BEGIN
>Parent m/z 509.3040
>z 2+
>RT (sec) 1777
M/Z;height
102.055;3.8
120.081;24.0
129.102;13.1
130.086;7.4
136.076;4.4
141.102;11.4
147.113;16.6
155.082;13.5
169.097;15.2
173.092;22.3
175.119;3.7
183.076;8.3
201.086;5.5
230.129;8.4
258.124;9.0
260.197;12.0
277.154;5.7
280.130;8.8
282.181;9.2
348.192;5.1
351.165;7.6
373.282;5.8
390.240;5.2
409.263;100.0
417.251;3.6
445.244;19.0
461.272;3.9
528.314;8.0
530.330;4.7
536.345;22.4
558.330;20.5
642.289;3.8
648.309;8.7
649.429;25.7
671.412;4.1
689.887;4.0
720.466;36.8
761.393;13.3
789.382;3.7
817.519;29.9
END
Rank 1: EAPAIYIIK, probability 0.99
Modified residues: none
Molecular formula: C49H80N10O13
Precursor error: +2.8 ppm
Explained intensity: 79%
Bond coverage: 7 of 8
Protein match: UDP-glucose 6-dehydrogenase (Celly_2639, F0R9W1)
Taxon: Cellulophaga lytica
Precursor neutral mass: 1016.593 Da
Ion assignments:
| m/z | ion |
|---|---|
| 409.263 | y7++ |
| 720.466 | y6 |
| 817.519 | y7 |
| 649.429 | y5 |
| 536.345 | y4 |
| 173.092 | a2 |
| 558.330 | internal PAIYI |
| 445.244 | internal PAIY |
| 147.113 | y1 |
| 169.097 | internal AP |
| 129.102 | y1-H2O |
| 260.197 | y2 |
| 141.102 | internal AP-CO |
| 282.181 | internal PAI |
| 280.130 | b3-H2O |
| 183.076 | b2-H2O |
| 351.165 | b4-H2O |
| 130.086 | y1-NH3 |
| 373.282 | y3 |
| 277.154 | internal IY |
| 201.086 | b2 |
| 390.240 | internal IYI |
| 348.192 | internal AIY |
| 136.076 | imm Y |
| 671.412 | internal PAIYII |
| 102.055 | a1 |

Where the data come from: The study covers Cellulophaga lytica and Pseudosulfitobacter pseudonitzschiae. The study examines how coculture on agar affects the proteomes of the marine bacteria Pseudosulfitobacter pseudonitzschiae SW and Cellulophaga lytica PlyA2, which interact through microbial hitchhiking. Monocultures of each strain and cocultures were grown on rich marine agar, with four biological replicate plates per condition, and analysed by label-free shotgun proteomics. Sample conditions: material: cells from agar colonies; medium: RMAR agar (1.2% agar). Proteolysis was carried out with trypsin. MS/MS on Orbitrap Exploris 480, fragmentation by HCD.